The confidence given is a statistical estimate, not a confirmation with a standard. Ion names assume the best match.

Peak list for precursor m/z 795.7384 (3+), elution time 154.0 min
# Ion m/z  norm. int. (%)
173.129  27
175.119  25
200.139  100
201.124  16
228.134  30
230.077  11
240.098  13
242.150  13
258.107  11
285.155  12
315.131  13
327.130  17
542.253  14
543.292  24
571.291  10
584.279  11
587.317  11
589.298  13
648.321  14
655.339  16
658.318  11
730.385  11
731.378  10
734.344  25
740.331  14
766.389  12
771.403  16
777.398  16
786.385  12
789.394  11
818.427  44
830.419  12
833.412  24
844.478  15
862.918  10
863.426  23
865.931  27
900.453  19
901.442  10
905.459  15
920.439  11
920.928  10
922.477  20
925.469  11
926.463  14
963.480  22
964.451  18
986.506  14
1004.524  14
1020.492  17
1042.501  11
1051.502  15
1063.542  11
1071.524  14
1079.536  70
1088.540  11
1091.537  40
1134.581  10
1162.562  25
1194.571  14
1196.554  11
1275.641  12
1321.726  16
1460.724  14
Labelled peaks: 905.459 [y(8)], 1020.492 [y(9)], 1091.537 [y(10)], 1162.562 [y(11)], 1275.641 [y(12)], 1460.724 [y(14)], 766.389 [y(15)(2+)], 830.419 [y(16)(2+)], 865.931 [y(17)(2+)], 922.477 [y(18)(2+)], 986.506 [y(19)(2+)], 1079.536 [y(21)(2+)], 228.134 [b(2)], 285.155 [b(3)], 542.253 [b(5)], 655.339 [b(6)], 925.469 [b(9)], 1042.501 [y(20)-NH3(2+)], 200.139 [a(2)], 240.098 [internal-EQ-H2O], 242.150 [internal-QL], 258.107 [internal-EQ], 315.131 [internal-GEQ]
Match: (cam)-AVGEQLAQAGQLAADASDEDKIK [0.60]
Precursor neutral mass: 2384.193 Da

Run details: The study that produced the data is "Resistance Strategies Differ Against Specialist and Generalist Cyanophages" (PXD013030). The sample: organism: Synechococcus; treatment: cyanophage infection. Protein cleavage by trypsin. Acquisition: HCD on Q Exactive.